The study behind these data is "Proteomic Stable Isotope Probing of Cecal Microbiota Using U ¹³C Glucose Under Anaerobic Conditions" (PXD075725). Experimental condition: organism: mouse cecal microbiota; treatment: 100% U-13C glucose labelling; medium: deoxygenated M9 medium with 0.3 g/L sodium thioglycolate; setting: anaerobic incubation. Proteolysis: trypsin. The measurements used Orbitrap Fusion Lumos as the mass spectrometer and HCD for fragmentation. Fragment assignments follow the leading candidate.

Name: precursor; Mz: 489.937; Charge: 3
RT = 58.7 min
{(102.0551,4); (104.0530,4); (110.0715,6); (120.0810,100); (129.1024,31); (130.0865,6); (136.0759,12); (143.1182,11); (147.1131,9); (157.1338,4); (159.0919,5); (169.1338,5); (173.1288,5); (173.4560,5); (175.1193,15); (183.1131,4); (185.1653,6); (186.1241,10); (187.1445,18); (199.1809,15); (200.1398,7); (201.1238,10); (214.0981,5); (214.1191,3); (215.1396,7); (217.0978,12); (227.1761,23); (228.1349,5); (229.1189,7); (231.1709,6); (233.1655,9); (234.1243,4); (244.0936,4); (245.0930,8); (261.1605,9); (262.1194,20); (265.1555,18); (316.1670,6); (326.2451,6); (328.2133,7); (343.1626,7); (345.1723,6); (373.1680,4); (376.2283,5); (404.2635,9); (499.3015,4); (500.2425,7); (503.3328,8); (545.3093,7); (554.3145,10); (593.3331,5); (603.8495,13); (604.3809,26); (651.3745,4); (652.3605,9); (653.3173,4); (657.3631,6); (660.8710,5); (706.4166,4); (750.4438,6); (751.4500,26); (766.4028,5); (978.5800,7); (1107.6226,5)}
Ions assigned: 175.1193: y_1; 404.2635: y_3; 503.3328: y_4; 604.3809: y_5; 751.4500: y_6; 376.2283: y_6^2; 978.5800: y_8; 1107.6226: y_9; 554.3145: y_9^2; 603.8495: y_10^2; 660.8710: y_11^2; 262.1194: b_2; 545.3093: y_9-18^2; 652.3605: y_11-17^2; 245.0930: b_2-17; 234.1243: a_2; 173.1288: internal-TV-28; 183.1131: internal-TV-18; 186.1241: internal-NV-28; 200.1398: internal-NL-28; 201.1238: internal-TV; 214.1191: internal-NV; 228.1349: internal-NL; 229.1189: internal-VE; 233.1655: internal-LF-28; 244.0936: internal-EN; 261.1605: internal-LF; 343.1626: internal-NVE; 102.0551: immonium E; 120.0810: immonium F
Likeliest peptide: FNVENLFTVTKR (prob. 99%)
Modified residues: none
Chemical formula: C67H106N18O19
Calculated mass: 1466.7882 Da
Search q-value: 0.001
Precursor neutral mass: 1466.789 Da
Peptide ends: one end was not made by the enzyme
Residues whose order the peaks leave open: N5-L6, T10-K11